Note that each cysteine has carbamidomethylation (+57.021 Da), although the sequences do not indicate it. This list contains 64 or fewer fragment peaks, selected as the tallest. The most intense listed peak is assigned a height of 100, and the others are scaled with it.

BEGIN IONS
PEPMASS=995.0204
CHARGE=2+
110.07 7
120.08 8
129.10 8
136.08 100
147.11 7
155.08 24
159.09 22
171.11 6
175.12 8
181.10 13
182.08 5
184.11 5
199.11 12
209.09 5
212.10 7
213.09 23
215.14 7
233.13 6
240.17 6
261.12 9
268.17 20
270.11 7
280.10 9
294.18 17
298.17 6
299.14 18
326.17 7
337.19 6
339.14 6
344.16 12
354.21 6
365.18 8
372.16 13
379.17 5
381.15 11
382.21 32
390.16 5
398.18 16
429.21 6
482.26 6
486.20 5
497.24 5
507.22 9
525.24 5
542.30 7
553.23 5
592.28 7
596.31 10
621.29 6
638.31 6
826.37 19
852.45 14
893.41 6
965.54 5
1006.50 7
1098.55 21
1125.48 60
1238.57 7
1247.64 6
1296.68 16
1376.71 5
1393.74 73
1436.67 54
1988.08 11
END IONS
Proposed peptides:
  VDPGLNPPAYITLNTEFK 90%
Monoisotopic mass: 1988.0255 Da
Mass error: +0.4 ppm
Intensity explained: 41%
Cleavages seen: 8 of 17
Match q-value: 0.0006
Order taken from the database: V1-L5, P8-Y10, T12-L13, N14-E16
Explained peaks: 120.08 (immonium F), 129.10 (y1-H2O), 136.08 (immonium Y), 147.11 (y1), 268.17 (int. PGL), 270.11 (int. DPG), 294.18 (y2), 382.21 (int. PGLN), 429.21 (int. PPAY), 482.26 (b5), 542.30 (int. PPAYI), 596.31 (b6), 621.29 (y5-NH3), 638.31 (y5), 852.45 (y7), 965.54 (y8), 1006.50 (b10-H2O), 1296.68 (y11), 1376.71 (y12-NH3), 1393.74 (y12)

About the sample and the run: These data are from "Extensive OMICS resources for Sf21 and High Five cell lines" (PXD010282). The study's record names Spodoptera frugiperda and Trichoplusia ni. The proteins underwent trypsin digestion. The peak lists were processed by MaxQuant, which moves fragments of known charge to their 1+ m/z.